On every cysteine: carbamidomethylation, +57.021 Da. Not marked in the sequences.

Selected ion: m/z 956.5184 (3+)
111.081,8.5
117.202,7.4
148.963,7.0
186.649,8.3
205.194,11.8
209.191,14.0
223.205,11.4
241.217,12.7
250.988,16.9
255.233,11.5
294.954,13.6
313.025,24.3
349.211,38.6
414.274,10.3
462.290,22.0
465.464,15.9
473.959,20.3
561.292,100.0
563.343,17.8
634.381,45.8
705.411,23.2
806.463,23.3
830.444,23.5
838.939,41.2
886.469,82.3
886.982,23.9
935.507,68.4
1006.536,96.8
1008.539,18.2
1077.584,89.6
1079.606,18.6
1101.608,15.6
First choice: VIQGLYSGVTTVELDTLAAETAATLTTK at M+1 (prob. 90%)
Calculated monoisotopic mass: 2865.5223 Da
Explained intensity: 47%
Bond coverage: 9 of 27
Protein match: Ribonucleoside-diphosphate reductase large subunit (RRM1, P23921)
Organism: Homo sapiens
Measured neutral mass: 2866.533 Da (M+1 peak)
Stretches of unproven order: V1-L17, T26-K28
Peaks accounted for:
111.081,8.5 <unknown>
117.202,7.4 <unknown>
148.963,7.0 <unknown>
186.649,8.3 <unknown>
205.194,11.8 <unknown>
209.191,14.0 <unknown>
223.205,11.4 <unknown>
241.217,12.7 <unknown>
250.988,16.9 <unknown>
255.233,11.5 <unknown>
294.954,13.6 <unknown>
313.025,24.3 <unknown>
349.211,38.6 <y3>
414.274,10.3 <unknown>
462.290,22.0 <y4>
465.464,15.9 <unknown>
473.959,20.3 <unknown>
561.292,100.0 <unknown>
563.343,17.8 <y5>
634.381,45.8 <y6>
705.411,23.2 <y7>
806.463,23.3 <y8>
830.444,23.5 <unknown>
838.939,41.2 <unknown>
886.469,82.3 <unknown>
886.982,23.9 <unknown>
935.507,68.4 <y9>
1006.536,96.8 <y10>
1008.539,18.2 <unknown>
1077.584,89.6 <y11>
1079.606,18.6 <unknown>
1101.608,15.6 <b11-H2O>

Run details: Organism: Homo sapiens. Protease for the digest: trypsin. Fragmentation type: HCD.